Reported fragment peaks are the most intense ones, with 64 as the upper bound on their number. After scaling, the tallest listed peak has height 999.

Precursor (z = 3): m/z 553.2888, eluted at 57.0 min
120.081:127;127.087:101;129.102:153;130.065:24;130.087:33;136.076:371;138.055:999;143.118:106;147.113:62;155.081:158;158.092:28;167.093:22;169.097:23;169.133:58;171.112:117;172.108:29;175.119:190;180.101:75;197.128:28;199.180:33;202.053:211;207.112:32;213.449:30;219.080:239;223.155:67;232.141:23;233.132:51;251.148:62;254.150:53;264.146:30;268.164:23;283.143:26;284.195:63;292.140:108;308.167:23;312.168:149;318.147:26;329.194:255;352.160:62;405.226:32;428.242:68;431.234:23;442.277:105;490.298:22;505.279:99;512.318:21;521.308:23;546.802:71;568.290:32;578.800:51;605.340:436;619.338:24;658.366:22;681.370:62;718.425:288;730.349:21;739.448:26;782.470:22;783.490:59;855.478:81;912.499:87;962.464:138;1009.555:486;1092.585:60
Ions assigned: 136.076 (imm(Y)) | 143.118 (int. LG-CO) | 155.081 (b2-CH4SO) | 158.092 (y1-NH3) | 171.112 (int. LG) | 175.119 (y1) | 219.080 (b2) | 223.155 (int. HI-CO) | 232.141 (y2) | 251.148 (int. HI) | 268.164 (b3-CH4SO) | 284.195 (int. LGI) | 292.140 (int. PGH) | 312.168 (y3-NH3) | 318.147 (int. M(ox)LG) | 329.194 (y3) | 405.226 (int. PGHI) | 428.242 (y7^2+) | 431.234 (int. M(ox)LGI) | 442.277 (y4) | 505.279 (y9^2+) | 546.802 (y10-CH4SO^2+) | 568.290 (int. PGHIY) | 578.800 (y10^2+) | 605.340 (y5) | 681.370 (int. PGHIYL) | 718.425 (y6) | 855.478 (y7) | 912.499 (y8) | 1009.555 (y9)
Rank 1: AM(ox)LGIM(ox)PGHIYLPGR - almost certain, 99%
Modifications: oxidation on M2 and oxidation on M6
Molecular formula: C74H120N20O19S2
Monoisotopic mass: 1656.8480 Da
Intensity explained: 59%
Measured neutral mass: 1656.845 Da
Residues the ladder does not order: A1-M2, L3-I5

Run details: The origin of the sample is Hyphomicrobium sp. MC8b. Sample details: strain: MC8b; material: cells; medium: mineral minimal medium; time: exponential phase; genome: PRJEB40967. Protease: trypsin. The mass spectrometer was Q Exactive HF.